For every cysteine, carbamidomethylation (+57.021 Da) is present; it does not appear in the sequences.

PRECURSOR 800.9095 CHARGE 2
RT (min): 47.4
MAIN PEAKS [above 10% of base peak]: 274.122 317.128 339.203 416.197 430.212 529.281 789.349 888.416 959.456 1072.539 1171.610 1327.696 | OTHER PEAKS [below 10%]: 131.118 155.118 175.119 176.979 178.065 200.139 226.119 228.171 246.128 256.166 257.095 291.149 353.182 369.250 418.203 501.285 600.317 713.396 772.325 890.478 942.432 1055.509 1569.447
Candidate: ICK(+27.99)VLAVNQENER (prob. 90%)
Explained intensity: 88%
Cleavages seen: 8 of 12
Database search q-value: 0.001
Species: Mus musculus
Residues whose order the peaks leave open: I1-C2, N8-E10, N11-E12
Labelled peaks: {"175.119": "y1", "228.171": "int K(+27.99)V-CO", "246.128": "a2", "256.166": "int K(+27.99)V", "274.122": "b2", "317.128": "int CK(+27.99)", "369.250": "int K(+27.99)VL", "416.197": "int CK(+27.99)V", "418.203": "y3", "430.212": "b3", "501.285": "a4", "529.281": "b4", "713.396": "b6", "772.325": "y6-NH3", "789.349": "y6", "888.416": "y7", "942.432": "y8-NH3", "959.456": "y8", "1055.509": "y9-NH3", "1072.539": "y9", "1171.610": "y10", "1327.696": "y11"}

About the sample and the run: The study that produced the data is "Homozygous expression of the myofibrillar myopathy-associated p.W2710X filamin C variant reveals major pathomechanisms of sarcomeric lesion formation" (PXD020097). Sample organism: Mus musculus. Experimental condition: material: soleus muscle fiber sarcoplasm, laser-microdissected; extract: tryptic digest. Digest: trypsin. Data were collected on Q Exactive.